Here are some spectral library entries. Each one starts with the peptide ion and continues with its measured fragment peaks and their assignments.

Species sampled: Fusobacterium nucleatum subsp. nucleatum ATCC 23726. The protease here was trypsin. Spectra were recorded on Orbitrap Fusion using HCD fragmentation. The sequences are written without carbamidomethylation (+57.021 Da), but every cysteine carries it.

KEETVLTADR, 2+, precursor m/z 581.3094
110.071 30
129.102 100
130.086 6
136.076 10
147.113 11
166.061 26
173.450 5
175.119 55 y(1)+
181.109 5
186.124 10
195.113 7
197.129 4
204.135 43
209.104 10
213.124 11
222.124 6
228.114 20
240.135 31 b(2)-H2O+
241.119 11 b(2)-NH3+
258.146 11 b(2)+
273.120 6 y(2)-NH3+
273.135 33
284.104 41
301.130 95
317.219 10
342.130 6
344.157 5 y(3)-NH3+
361.184 9 y(3)+
369.178 10 b(3)-H2O+
370.160 4 b(3)-NH3+
372.168 16
374.241 20
387.189 10 b(3)+
412.195 5
441.200 5
445.205 5 y(4)-NH3+
462.232 32 y(4)+
470.226 5 b(4)-H2O+
494.212 4
499.747 22
505.281 8
511.162 8
528.188 7
545.214 5
559.308 5 a(5)+
572.305 7 precursor-H2O++
572.799 10 precursor-NH3++
575.316 58 y(5)+
587.306 5 b(5)+
641.273 6
657.276 9
674.385 38 y(6)+
682.275 9
775.433 61 y(7)+
790.390 18
844.401 4
845.338 14
861.427 39
886.465 14 y(8)-H2O+
904.476 98 y(8)+
989.495 4
1015.507 15 y(9)-H2O+
1033.518 99 y(9)+
1043.500 9
Est. probability: 99%

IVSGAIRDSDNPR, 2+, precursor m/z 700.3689
129.102 8
136.076 3
140.082 3
143.118 4
147.113 3
149.170 5
149.177 4
158.093 5 y(1)-NH3+
175.119 27 y(1)+
185.165 51 a(2)+
212.140 4
213.160 21 b(2)+
216.098 5 int. SGA
255.146 26 y(2)-NH3+
272.172 24 y(2)+
300.192 4 b(3)+
301.188 3
315.167 4 int. VSGA
329.183 6 int. SGAI
352.163 3
368.205 5 y(3)-H2O+
369.189 16 y(3)-NH3+
386.215 95 y(3)+
400.256 3 a(5)+
428.251 6 b(5)+
550.776 4 y(10)++
585.781 6 y(11)-NH3++
588.275 31 y(5)+
594.293 5 y(11)++
643.827 4 y(12)++
644.280 5
673.306 4
679.357 4
682.850 3
685.364 5
691.364 16 precursor-H2O++
697.437 5 b(7)+
703.302 15 y(6)+
715.448 6
740.479 5
802.370 6
812.464 21 b(8)+
842.376 14 y(7)-NH3+
901.438 3
916.414 4
916.523 3
942.538 8
955.460 10 y(8)-NH3+
996.508 3 b(10)-H2O+
1014.522 100 b(10)+
1026.498 5 y(9)-NH3+
1083.520 13 y(10)-NH3+
1100.565 3 a(11)+
1111.540 4 b(11)-NH3+
1127.544 11
1128.562 31 b(11)+
1145.555 4
1152.537 3
1153.526 5
1170.550 48 y(11)-NH3+
1225.618 4 b(12)+
1226.620 5 b(12)+ isotope
1243.629 7
1269.617 10 y(12)-NH3+
Est. probability: 99%

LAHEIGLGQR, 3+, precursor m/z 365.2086
110.071 66 immonium H
112.087 5 immonium R-NH3
115.087 4
116.071 9
120.081 6
129.066 8
129.102 20
130.087 7
136.076 26
136.087 6
138.066 4
143.118 17 int. IG-CO
147.113 13
155.118 4
157.134 5 a(2)+
158.093 16 y(1)-NH3+
163.577 5
166.061 7
169.061 11
171.113 7 int. IG
175.119 62 y(1)+
181.109 11 int. AH-CO
183.113 4
186.088 18 int. GQ
186.124 4
192.077 11
197.129 10
200.140 10
209.104 44 int. AH
215.139 8 int. EI-CO
226.119 5 b(4)++
227.103 5
234.145 6
239.114 11 int. HE-CO
243.134 4 int. EI
249.099 10 int. HE-H2O
258.146 6
267.110 21 int. HE
268.141 5
268.664 6
269.125 8
286.152 13 y(2)-NH3+
303.178 9 y(2)+
304.178 13 b(3)-H2O+
320.136 5 int. AHE-H2O
322.188 49 b(3)+
325.163 15
326.147 21
338.147 24 int. AHE
343.173 12 y(3)-NH3+
348.131 4
360.200 100 y(3)+
362.183 6
390.250 5
419.205 5
423.236 15 a(4)+
451.231 18 b(4)+
473.284 14 y(4)+
501.316 7
508.253 8
530.306 24 y(5)+
621.337 5 b(6)+
643.390 10 y(6)+
772.433 11 y(7)+
Est. probability: 99%

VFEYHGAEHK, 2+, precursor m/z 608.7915
120.081 77 immonium F
129.102 92 y(1)-H2O+
130.086 49 y(1)-NH3+
136.076 19 immonium Y
147.113 65 y(1)+
149.149 10
149.155 14
149.162 20
149.169 35
149.176 40
149.183 22
149.189 18
173.449 21
175.119 33
218.150 11
219.149 100 a(2)+
221.092 11
221.104 12
227.103 15
234.124 16
247.144 59 b(2)+
249.123 14 int. FE-CO
259.141 28
260.197 29
262.119 21
265.119 10
266.162 26 y(2)-H2O+
267.110 16 int. EH
273.136 9 int. YH-CO
277.119 17 int. FE
284.172 33 y(2)+
301.130 14 int. YH
330.665 14 y(6)-H2O++
334.177 10
339.671 16 y(6)++
360.225 11
363.167 10
367.172 12 b(6)++
376.187 18 b(3)+
392.184 9
395.168 43 int. HGAE
413.179 14
417.213 11
421.203 12 y(7)++
484.251 13 y(4)+
486.293 15
523.264 13 y(5)-H2O+
541.274 59 y(5)+
550.243 17
558.232 23
559.258 19 y(9)++
591.320 10
592.311 35
660.322 18 y(6)-H2O+
669.265 9
678.334 47 y(6)+
687.275 16
713.301 11
804.374 12 b(7)+
834.342 11
841.396 24 y(7)+
933.416 13 b(8)+
952.432 15 y(8)-H2O+
970.440 34 y(8)+
Est. probability: 99%

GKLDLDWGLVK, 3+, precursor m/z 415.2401
120.081 17
129.102 86 y(1)-H2O+
130.065 42
130.086 33 y(1)-NH3+
132.081 14
136.076 18
139.087 5
141.103 5 b(3)-H2O++
143.118 15
147.113 56 y(1)+
159.092 100 immonium W
169.076 4
169.098 7 b(2)-NH3+
170.060 18
171.113 15
173.451 40
173.460 4
175.119 5
183.113 3
183.150 6
185.092 5
185.165 9
186.124 28 b(2)+
187.087 10
187.145 9
197.165 5
199.108 7 b(4)-NH3++
199.181 5
201.124 17
202.108 4
204.135 4
209.104 4
215.140 3
227.082 6
228.172 5 y(2)-H2O+
229.119 15
234.178 4
241.652 3
242.078 4
244.109 24
246.182 36 y(2)+
249.161 5
250.166 9
256.108 3
270.182 5 int. GLV
274.120 6
277.155 4
281.198 19 b(3)-H2O+
283.141 8
293.174 5 y(5)-NH3++
299.209 13 b(3)+
301.151 4
312.172 6
357.193 11 int. WGL
359.137 7 int. DWG
359.266 5 y(3)+
368.230 4
385.209 7
396.225 4 b(4)-H2O+
454.208 3
457.231 4 int. LDLD
527.320 4 b(5)+
529.265 4
602.370 7 y(5)+
Est. probability: 99%

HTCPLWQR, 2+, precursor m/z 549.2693
110.071 100 immonium H
120.081 8
129.102 29
130.086 7
136.076 73
147.113 11
149.169 7
149.179 6
158.093 7 y(1)-NH3+
159.092 8 immonium W
166.098 12
171.077 5
173.454 5
175.119 41 y(1)+
195.088 14
201.124 6
211.119 10 a(2)+
217.082 6
233.092 12
239.114 26 b(2)+
244.093 5
246.099 21
246.156 5
247.108 7
261.088 6
272.115 6
278.114 9
305.183 6
332.110 5
345.225 16
352.614 10
361.620 6
371.176 7 int. CPL
460.252 12
466.671 18
472.230 7 y(3)-NH3+
475.185 7
475.678 12
489.258 7 y(3)+
492.773 6
530.225 5
530.720 10
535.277 7
539.231 8
540.265 19 precursor-H2O++
573.337 7
574.340 14
602.343 6 y(4)+
682.370 7 y(5)-NH3+
699.395 52 y(5)+
703.383 6
704.384 6
807.401 5
816.423 5
817.425 14
818.428 16
842.403 5 y(6)-NH3+
856.396 9
859.426 44 y(6)+
915.444 7
931.468 5
932.470 8
960.473 47 y(7)+
970.460 29
Est. probability: 99%